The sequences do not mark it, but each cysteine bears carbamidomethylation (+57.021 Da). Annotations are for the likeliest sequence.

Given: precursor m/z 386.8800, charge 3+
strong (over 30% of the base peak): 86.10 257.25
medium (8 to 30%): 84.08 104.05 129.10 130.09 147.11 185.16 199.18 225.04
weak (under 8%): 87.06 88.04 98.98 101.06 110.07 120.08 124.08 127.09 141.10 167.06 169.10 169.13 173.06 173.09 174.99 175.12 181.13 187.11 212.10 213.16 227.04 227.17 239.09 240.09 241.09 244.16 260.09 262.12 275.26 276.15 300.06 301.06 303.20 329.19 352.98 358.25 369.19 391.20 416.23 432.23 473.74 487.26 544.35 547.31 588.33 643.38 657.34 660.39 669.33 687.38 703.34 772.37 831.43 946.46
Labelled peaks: 147.11 is y1 +K | 432.23 is y4 +PGM | 588.33 is y5 +R | 831.43 is y8 +GSV | 416.23 is y8^2+ | 946.46 is y9 +D | 473.74 is y9^2+ | 213.16 is b2 +IV | 129.10 is y1-H2O | 130.09 is y1-NH3 | 185.16 is a2 | 169.10 is SV-H2O internal | 173.06 is DG internal | 187.11 is SV internal | 260.09 is DGS internal | 84.08 is K-NH3 immonium | 86.10 is L/I immonium | 88.04 is D immonium | 104.05 is M immonium
ID: IVDGSVRPGMK
Confidence in the match: 0.99
Mods: none | Cleavages seen: 5 of 10 | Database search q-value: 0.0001 | Source protein: Elongation factor 4 (lepA, A0A0K2GGF0) | Protein's organism: Nitrospira moscoviensis | Neutral mass: 1157.618 Da | Stretches of unproven order: I1-V2, G4-V6, P8-M10

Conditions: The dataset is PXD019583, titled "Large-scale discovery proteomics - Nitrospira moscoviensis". Sample origin: Nitrospira moscoviensis. For digestion, trypsin was used. Data acquired on Q Exactive.